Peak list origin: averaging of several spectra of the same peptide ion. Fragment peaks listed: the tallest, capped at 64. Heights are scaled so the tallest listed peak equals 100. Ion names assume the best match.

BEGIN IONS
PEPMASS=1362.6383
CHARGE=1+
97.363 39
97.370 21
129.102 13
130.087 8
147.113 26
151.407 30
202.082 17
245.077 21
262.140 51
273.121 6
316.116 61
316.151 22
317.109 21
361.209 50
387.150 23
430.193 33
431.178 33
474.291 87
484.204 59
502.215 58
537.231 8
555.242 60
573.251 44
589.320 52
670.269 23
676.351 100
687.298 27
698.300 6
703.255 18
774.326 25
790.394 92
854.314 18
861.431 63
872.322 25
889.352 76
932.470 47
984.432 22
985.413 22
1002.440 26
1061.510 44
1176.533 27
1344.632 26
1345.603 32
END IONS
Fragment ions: y1-H2O (129.102) | y1 (147.113) | int(NS) (202.082) | int(DE) (245.077) | y2 (262.140) | int(ANS) (273.121) | int(DEA) (316.116) | int(SDI) (316.151) | int(NSD) (317.109) | y3 (361.209) | int(DEAA) (387.150) | int(NSDI) (430.193) | b4 (431.178) | y4 (474.291) | b5 (502.215) | b6-H2O (555.242) | b6 (573.251) | y5 (589.320) | b7-NH3 (670.269) | y6 (676.351) | b7 (687.298) | b8 (774.326) | y7 (790.394) | y8 (861.431) | b9-NH3 (872.322) | b9 (889.352) | y9 (932.470) | b10-H2O (984.432) | b10-NH3 (985.413) | b10 (1002.440) | y10 (1061.510) | y11 (1176.533) | prec-H2O (1344.632) | prec-NH3 (1345.603)
ID: SVDEAANSDIVDK (near certain, 99%)
Modified residues: none | Chemical formula: C55H91N15O25 | From protein: ATP synthase subunit b (atpF, P0ABA0) | Protein positions: 139-151 | Species: Escherichia coli | Residues the ladder does not order: S1-V2

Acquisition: Species: Escherichia coli. Dissociation method: HCD.